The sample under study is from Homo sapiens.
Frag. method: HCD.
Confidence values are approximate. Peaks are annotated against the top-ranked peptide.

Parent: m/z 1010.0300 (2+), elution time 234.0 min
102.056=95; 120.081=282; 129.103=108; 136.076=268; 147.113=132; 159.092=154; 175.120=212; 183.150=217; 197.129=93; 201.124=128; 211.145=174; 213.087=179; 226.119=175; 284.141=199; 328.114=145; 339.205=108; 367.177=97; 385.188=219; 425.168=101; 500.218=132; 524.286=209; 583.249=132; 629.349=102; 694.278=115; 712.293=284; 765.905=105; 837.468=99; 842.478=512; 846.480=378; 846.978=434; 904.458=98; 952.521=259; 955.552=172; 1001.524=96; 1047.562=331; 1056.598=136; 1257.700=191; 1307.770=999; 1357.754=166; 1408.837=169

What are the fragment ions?
y1 +K (147.11), y7 (842.48), y8 +I (955.55), y12 (1307.77), y15++ +PWT (846.48), y17++ +PD (952.52), b2 +DP (213.09), b3 +D (328.11), b4 +P (425.17), b6 +WT (712.29), y1-H2O (129.10), y15-H2O++ (837.47), b6-H2O (694.28), precursor-NH3++ (1001.52), IP-CO internal (183.15), IP internal (211.15), PW internal (284.14), PWT-H2O internal (367.18), PWT internal (385.19), DPWT internal (500.22), imm E (102.06), imm W (159.09), y15++ isotope (846.98)

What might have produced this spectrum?
DPDPWTPAALIPEALREK
Conf.: 99%

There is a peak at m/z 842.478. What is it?
At m/z 842.478: y7, corresponding to the last 7 residues (PEALREK), charge 1+.

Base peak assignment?
The peak at m/z 1307.770 is assigned to y12, which represents the last 12 residues (PAALIPEALREK), charge 1+.

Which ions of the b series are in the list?
b2, b3, b4 and b6.

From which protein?
Prolyl 3-hydroxylase 3 (P3H3, Q8IVL6), residues 403 to 420.